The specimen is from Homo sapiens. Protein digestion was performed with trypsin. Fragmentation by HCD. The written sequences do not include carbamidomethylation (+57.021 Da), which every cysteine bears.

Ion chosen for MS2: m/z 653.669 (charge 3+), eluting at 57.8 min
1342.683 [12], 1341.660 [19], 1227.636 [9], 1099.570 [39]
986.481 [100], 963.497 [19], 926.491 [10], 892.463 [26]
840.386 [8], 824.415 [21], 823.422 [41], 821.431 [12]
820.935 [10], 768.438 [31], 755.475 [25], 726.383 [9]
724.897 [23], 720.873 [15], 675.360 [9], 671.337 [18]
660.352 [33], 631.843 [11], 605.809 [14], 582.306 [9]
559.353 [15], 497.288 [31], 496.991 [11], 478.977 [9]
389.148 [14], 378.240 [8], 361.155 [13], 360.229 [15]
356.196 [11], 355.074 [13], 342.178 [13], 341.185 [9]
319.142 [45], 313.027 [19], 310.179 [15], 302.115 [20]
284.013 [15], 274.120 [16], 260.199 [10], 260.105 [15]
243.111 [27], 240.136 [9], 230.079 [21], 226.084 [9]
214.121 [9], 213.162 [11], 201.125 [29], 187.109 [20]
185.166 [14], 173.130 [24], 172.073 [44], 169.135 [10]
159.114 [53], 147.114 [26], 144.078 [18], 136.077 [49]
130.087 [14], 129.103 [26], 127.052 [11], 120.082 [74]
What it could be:
1. NGFSLVNQIYYYHNVK 99%
Chemical formula: C92H131N23O25; Calculated mass: 1957.9686 Da; Share of listed intensity explained: 61%; Cleavages seen: 12 of 15; Precursor neutral mass: 1957.985 Da; Order taken from the database: N1-G2, S4-L5, N14-V15
Fragment annotation:
120.082 → imm F
129.103 → y(1)-H2O
130.087 → y(1)-NH3
136.077 → imm Y
144.078 → a(2)
147.114 → y(1)
172.073 → b(2)
173.130 → internal-SL-CO
185.166 → internal-LV-CO
201.125 → internal-SL
213.162 → internal-LV
214.121 → internal-VN
243.111 → internal-NQ
302.115 → b(3)-NH3
319.142 → b(3)
342.178 → internal-VNQ
356.196 → internal-NQI
360.229 → y(3)
389.148 → b(4)-NH3
497.288 → y(4)
605.809 → y(9)-NH3 2+
660.352 → y(5)
671.337 → y(10) 2+
720.873 → y(11) 2+
820.935 → y(13) 2+
821.431 → y(13) 2+ isotope
823.422 → y(6)
986.481 → y(7)
1099.570 → y(8)
1227.636 → y(9)
1341.660 → y(10)